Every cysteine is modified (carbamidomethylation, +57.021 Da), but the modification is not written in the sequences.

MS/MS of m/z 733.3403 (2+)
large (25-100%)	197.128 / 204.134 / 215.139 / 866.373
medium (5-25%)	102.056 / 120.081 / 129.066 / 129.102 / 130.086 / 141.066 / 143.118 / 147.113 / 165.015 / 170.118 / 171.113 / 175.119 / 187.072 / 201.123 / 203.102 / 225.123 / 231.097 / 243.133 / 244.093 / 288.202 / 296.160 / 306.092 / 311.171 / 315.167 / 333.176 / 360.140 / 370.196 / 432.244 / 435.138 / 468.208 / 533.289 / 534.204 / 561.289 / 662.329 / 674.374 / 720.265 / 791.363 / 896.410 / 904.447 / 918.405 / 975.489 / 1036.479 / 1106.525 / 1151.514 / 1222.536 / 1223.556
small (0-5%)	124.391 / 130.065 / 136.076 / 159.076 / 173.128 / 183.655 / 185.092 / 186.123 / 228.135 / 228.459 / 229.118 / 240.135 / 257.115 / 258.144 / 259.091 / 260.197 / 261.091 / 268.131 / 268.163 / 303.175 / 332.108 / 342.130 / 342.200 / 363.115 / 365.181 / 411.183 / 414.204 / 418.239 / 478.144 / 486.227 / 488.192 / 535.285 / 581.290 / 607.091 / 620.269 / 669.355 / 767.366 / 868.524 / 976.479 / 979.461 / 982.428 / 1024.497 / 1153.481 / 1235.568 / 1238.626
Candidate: TEEMALEEMVQR
Match probability: 90%
Mods: none; Elemental formula: C59H100N16O23S2; Monoisotopic mass: 1464.6589 Da; Error: +4.9 ppm; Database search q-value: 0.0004; Measured neutral mass: 1464.666 Da; Order not shown by the fragments: T1-E2, M9-V10
Assigned peaks:
Imm-E: 102.06
y1: 175.12
a2: 203.10
b2: 231.10
y2: 303.18
b3-H2O: 342.13
b3: 360.14
y4: 533.29
y5: 662.33
y6: 791.36
y7: 904.45
y8: 975.49
y9: 1106.53
y10: 1235.57

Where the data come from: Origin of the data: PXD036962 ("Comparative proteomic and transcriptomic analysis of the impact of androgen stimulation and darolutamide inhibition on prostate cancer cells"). Sample origin: Homo sapiens. Sample conditions: strain: VCaP; material: prostate cancer cell line. The protease here was trypsin. Peptides were fragmented with HCD and the spectra were recorded on Q Exactive Plus.